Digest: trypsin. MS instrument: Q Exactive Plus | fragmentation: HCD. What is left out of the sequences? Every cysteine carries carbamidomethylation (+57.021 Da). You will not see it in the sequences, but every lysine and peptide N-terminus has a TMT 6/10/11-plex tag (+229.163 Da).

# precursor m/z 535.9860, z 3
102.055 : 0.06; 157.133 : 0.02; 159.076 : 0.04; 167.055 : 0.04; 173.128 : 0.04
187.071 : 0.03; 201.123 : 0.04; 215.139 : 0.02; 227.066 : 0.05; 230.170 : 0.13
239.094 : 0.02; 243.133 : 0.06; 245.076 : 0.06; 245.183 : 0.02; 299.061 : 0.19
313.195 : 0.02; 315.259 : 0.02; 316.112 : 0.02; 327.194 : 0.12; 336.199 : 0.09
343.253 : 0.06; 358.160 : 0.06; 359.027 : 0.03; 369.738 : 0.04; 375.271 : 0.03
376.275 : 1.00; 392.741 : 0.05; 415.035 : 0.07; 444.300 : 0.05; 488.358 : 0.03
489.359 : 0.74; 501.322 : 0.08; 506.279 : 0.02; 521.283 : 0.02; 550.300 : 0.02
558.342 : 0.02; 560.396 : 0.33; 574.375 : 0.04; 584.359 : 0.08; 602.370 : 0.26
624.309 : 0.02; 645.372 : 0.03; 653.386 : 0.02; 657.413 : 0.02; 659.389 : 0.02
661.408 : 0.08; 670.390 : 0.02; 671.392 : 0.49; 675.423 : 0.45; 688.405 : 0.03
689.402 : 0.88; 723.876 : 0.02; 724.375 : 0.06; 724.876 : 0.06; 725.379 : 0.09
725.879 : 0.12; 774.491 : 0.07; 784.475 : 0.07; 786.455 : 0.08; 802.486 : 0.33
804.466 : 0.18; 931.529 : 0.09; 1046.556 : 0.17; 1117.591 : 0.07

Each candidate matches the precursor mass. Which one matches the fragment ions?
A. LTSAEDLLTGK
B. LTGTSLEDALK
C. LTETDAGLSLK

LTGTSLEDALK, labeled B. Tally of matched b and y ions: 4 for A, 15 for B and 6 for C.

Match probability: 99%
Explained peaks: imm(E) 102.06 | internal-TG 159.08 | internal-SL-CO 173.13 | internal-DA 187.07 | internal-SL 201.12 | internal-LE-CO 215.14 | internal-ED-H2O 227.07 | whole tag 230.17 | internal-LE 243.13 | internal-ED 245.08 | y2++ 245.18 | a1 315.26 | internal-EDA 316.11 | b1 343.25 | internal-LED 358.16 | y1 376.28 | b2 444.30 | y2 489.36 | b3 501.32 | y3 560.40 | a4 574.38 | b4-H2O 584.36 | b4 602.37 | y4-H2O 657.41 | a5 661.41 | b5-H2O 671.39 | y4 675.42 | b5 689.40 | a6 774.49 | b6-H2O 784.48 | y5-H2O 786.46 | b6 802.49 | y5 804.47 | b7 931.53 | b8 1046.56 | b9 1117.59